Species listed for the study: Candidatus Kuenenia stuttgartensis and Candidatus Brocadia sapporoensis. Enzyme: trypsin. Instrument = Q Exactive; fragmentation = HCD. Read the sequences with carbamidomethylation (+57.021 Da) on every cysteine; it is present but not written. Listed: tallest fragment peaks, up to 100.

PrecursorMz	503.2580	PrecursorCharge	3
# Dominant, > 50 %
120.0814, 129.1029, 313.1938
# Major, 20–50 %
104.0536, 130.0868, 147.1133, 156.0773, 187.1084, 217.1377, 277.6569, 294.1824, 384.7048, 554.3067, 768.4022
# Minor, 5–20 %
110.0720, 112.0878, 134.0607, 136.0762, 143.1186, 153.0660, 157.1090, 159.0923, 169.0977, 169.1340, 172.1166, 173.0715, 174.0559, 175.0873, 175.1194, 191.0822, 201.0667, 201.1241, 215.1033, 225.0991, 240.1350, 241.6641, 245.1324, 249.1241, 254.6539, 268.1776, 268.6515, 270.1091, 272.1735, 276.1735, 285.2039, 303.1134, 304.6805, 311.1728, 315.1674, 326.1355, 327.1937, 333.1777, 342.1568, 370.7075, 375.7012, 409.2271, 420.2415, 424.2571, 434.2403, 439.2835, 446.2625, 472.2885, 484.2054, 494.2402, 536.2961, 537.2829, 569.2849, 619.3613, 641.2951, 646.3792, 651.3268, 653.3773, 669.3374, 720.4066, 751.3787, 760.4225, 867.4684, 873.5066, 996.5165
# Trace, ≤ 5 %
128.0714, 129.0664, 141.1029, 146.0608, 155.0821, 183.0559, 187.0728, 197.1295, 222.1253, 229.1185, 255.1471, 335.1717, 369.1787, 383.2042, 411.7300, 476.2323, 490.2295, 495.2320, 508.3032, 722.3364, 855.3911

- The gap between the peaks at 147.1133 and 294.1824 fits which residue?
  The two peaks differ by 147.0691; this matches phenylalanine (F), residue mass 147.0684.

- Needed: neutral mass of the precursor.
  Result 1506.752 Da; calc: (m/z − 1.00728) × 3.

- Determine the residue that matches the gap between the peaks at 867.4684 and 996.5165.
  A residue mass of 129.0426, that of glutamate (E), matches the observed gap of 129.0481.

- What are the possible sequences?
  RKPGDVDVEW(diox)FK (prob. 90%)

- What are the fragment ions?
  [(147.1133, "y1"), (294.1824, "y2"), (641.2951, "y4"), (855.3911, "y6"), (285.2039, "b2"), (439.2835, "b4"), (554.3067, "b5"), (277.6569, "b5^2"), (653.3773, "b6"), (327.1937, "b6^2"), (768.4022, "b7"), (384.7048, "b7^2"), (867.4684, "b8"), (434.2403, "b8^2"), (996.5165, "b9"), (129.1029, "y1-H2O"), (130.0868, "y1-NH3"), (276.1735, "y2-H2O"), (494.2402, "y3-H2O"), (268.1776, "b2-NH3"), (536.2961, "b5-H2O"), (537.2829, "b5-NH3"), (268.6515, "b5-H2O^2"), (751.3787, "b7-NH3"), (375.7012, "b7-H2O^2"), (270.1091, "PGD internal"), (369.1787, "PGDV internal"), (484.2054, "PGDVD internal"), (112.0878, "R-NH3 immonium"), (120.0814, "F immonium"), (159.0923, "W immonium")]

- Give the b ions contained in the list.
  b2, b4, b5, b6, b7, b8 and b9.

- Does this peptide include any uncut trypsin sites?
  1: after R1.